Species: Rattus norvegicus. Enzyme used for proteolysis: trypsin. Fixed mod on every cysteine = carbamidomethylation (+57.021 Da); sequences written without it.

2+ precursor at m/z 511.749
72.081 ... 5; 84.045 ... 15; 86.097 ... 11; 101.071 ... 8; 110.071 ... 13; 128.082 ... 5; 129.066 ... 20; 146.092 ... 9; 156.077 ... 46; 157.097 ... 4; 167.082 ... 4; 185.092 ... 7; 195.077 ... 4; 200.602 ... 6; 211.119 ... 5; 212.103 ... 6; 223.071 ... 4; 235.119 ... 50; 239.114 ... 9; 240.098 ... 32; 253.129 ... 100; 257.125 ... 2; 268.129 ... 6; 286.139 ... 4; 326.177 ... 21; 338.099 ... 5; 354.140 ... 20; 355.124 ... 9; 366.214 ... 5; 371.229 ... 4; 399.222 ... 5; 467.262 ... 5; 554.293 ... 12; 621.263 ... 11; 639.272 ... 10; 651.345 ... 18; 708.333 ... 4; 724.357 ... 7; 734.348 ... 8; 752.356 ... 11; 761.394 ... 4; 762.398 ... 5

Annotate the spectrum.
y1 at 156.077, y2 at 253.129, y3 at 366.214, y4 at 467.262, y5 at 554.293, y6 at 651.345, y6²⁺ at 326.177, b2 at 257.125, y2-H2O at 235.119, b2-H2O at 239.114, b2-NH3 at 240.098, b3-H2O at 354.140, b3-NH3 at 355.124, b6-H2O at 639.272, b7-H2O at 752.356, a1 at 101.071, int. PS-CO at 157.097, int. PS-H2O at 167.082, int. PS at 185.092, int. PST-H2O at 268.129, int. PST at 286.139, int. PSTL at 399.222, immonium Q-NH3 at 84.045, immonium L/I at 86.097, immonium H at 110.071

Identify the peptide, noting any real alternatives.
QQDPSTLPH
Confidence: secure
Other possibilities: none close

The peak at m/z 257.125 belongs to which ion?
Identity of m/z 257.125: b2 - the first 2 residues (QQ), charge 1+.

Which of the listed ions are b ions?
b2.